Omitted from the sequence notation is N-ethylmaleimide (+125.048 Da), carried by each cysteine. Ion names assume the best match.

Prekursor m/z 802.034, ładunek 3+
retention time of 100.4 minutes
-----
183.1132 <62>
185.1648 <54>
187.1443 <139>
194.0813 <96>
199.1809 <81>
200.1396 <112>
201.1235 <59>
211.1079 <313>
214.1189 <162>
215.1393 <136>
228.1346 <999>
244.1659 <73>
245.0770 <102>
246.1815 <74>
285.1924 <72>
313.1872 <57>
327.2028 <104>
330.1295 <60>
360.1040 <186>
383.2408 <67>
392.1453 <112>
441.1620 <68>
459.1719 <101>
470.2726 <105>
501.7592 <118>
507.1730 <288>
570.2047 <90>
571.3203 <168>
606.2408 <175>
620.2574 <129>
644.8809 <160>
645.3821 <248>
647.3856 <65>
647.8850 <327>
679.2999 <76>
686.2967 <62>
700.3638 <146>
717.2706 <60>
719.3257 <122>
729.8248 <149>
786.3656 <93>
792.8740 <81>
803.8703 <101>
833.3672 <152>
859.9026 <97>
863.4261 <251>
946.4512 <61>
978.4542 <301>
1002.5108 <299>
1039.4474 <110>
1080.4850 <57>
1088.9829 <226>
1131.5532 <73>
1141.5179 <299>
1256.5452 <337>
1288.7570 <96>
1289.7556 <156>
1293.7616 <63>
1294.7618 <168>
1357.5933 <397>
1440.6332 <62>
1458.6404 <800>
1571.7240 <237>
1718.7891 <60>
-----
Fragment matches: {"187.1443": "internal IT-CO", "200.1396": "a2", "211.1079": "b2-NH3", "215.1393": "internal IT", "228.1346": "b2", "245.0770": "internal DE", "246.1815": "y2", "327.2028": "b3", "330.1295": "internal VDD", "360.1040": "internal DDE", "383.2408": "y3", "392.1453": "internal DEF", "459.1719": "internal VDDE", "470.2726": "y4", "507.1730": "internal DDEF", "571.3203": "y5", "620.2574": "y10-NH3^2+", "679.2999": "y11^2+", "686.2967": "b6", "700.3638": "y6", "729.8248": "y12^2+", "786.3656": "y13^2+", "833.3672": "b7", "859.9026": "y14^2+", "863.4261": "y7", "946.4512": "b8", "978.4542": "y8", "1039.4474": "y17^2+", "1088.9829": "y18^2+", "1141.5179": "y9", "1256.5452": "y10", "1357.5933": "y11", "1440.6332": "y12-H2O", "1458.6404": "y12", "1571.7240": "y13", "1718.7891": "y14"}
First choice: VQVDDEFITTDYDYQ(+0.98)TSHVK
Probability correct: 0.99
Calculated monoisotopic mass: 2403.0754 Da | Matched intensity: 69% | Bond coverage: 15 of 19 | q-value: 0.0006 | Source protein: Inositol-3-phosphate synthase (Inos, O97477) | Taxon: Drosophila melanogaster | Precursor neutral mass: 2403.080 Da | Order not shown by the fragments: V1-Q2, D4-E6, V19-K20

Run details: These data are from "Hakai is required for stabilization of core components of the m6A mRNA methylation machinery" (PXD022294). The sample originates from Drosophila melanogaster. Conditions of this sample: strain: S2R+; material: cells; silac mix: Hakai knockdown (heavy) vs lacZ control knockdown (light), forward. The protein sample was treated with trypsin for digestion. Recorded with HCD fragmentation (instrument: Q Exactive Plus).